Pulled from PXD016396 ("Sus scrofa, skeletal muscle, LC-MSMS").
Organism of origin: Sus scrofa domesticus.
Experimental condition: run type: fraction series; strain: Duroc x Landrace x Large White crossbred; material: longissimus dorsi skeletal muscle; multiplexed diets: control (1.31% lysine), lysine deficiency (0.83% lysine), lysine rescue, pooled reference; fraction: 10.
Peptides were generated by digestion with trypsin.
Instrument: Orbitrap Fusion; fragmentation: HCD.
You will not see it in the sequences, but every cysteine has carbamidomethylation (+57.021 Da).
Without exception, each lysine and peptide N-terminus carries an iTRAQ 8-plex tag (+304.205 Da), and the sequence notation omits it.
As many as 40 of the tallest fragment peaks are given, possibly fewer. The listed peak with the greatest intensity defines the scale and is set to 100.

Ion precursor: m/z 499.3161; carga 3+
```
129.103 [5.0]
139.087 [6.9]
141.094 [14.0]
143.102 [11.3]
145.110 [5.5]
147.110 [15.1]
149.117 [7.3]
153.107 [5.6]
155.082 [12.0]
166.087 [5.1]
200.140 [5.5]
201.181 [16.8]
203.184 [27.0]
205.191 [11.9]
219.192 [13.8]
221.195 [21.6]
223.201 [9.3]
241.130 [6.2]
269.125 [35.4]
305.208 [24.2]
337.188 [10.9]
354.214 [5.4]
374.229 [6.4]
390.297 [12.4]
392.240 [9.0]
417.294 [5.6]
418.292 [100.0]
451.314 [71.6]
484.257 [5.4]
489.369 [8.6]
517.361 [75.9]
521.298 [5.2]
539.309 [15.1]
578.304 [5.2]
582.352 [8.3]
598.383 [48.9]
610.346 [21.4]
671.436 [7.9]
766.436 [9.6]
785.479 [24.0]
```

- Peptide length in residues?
  The peptide has 8 residues.

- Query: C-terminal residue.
  Residue: lysine (K).

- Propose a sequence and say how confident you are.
  IVPGNIFK, probability 0.99

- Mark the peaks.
  155.082 (internal PG); 269.125 (internal PGN); 305.208 (tag ion); 390.297 (a1); 418.292 (b1); 451.314 (y1); 489.369 (a2); 517.361 (b2); 598.383 (y2); 671.436 (b4); 785.479 (b5)